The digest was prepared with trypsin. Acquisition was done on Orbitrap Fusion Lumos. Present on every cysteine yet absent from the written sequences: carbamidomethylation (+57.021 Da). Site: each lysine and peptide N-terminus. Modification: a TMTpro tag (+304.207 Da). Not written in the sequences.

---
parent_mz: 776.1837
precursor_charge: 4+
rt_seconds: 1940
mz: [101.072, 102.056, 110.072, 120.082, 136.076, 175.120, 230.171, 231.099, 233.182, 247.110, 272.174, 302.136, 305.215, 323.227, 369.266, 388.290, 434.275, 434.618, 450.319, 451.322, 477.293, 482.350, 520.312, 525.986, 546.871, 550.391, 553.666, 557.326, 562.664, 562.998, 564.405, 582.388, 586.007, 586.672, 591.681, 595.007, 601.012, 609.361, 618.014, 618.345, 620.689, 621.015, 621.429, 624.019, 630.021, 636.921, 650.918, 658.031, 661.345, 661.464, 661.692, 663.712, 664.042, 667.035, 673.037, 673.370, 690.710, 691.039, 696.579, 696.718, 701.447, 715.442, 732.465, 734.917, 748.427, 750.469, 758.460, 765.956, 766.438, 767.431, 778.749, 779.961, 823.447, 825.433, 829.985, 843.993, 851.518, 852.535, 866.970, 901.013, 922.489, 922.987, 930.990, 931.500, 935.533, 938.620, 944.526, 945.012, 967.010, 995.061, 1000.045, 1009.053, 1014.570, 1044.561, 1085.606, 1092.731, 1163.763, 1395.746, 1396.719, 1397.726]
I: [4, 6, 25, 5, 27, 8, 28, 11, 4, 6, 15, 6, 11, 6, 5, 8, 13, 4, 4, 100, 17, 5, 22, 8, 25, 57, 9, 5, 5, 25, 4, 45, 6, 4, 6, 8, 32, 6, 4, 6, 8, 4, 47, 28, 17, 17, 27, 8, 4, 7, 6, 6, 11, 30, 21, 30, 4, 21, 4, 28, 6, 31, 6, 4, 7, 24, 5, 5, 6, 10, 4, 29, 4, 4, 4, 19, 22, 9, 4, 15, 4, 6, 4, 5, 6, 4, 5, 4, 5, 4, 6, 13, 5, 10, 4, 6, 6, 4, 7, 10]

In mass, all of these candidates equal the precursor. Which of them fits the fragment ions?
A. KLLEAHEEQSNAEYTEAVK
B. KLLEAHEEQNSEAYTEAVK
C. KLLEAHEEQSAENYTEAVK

Which one? B, KLLEAHEEQNSEAYTEAVK.

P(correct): 99%
Fragment annotation: {"101.07": "imm. Q", "102.06": "imm. E", "110.07": "imm. H", "136.08": "imm. Y", "231.10": "internal TE", "302.14": "internal TEA", "305.22": "cleaved tag", "369.27": "b1++", "434.28": "b6+++", "451.32": "y1", "477.29": "b7+++", "482.35": "b3++", "520.31": "b8+++", "546.87": "b4++", "550.39": "y2", "563.00": "b9+++", "582.39": "b5++", "601.01": "b10+++", "621.43": "y3", "630.02": "b11+++", "650.92": "b6++", "673.04": "b12+++", "673.37": "b12+++ iso1", "696.72": "b13+++", "715.44": "b7++", "732.47": "y4-H2O", "750.47": "y4", "779.96": "b8++", "843.99": "b9++", "851.52": "y5", "901.01": "b10++", "935.53": "b11-H2O++", "944.53": "b11++", "1000.05": "b12-H2O++", "1009.05": "b12++", "1014.57": "y6", "1044.56": "b13++", "1085.61": "y7", "1092.73": "b4", "1163.76": "b5", "1397.73": "y10-H2O"}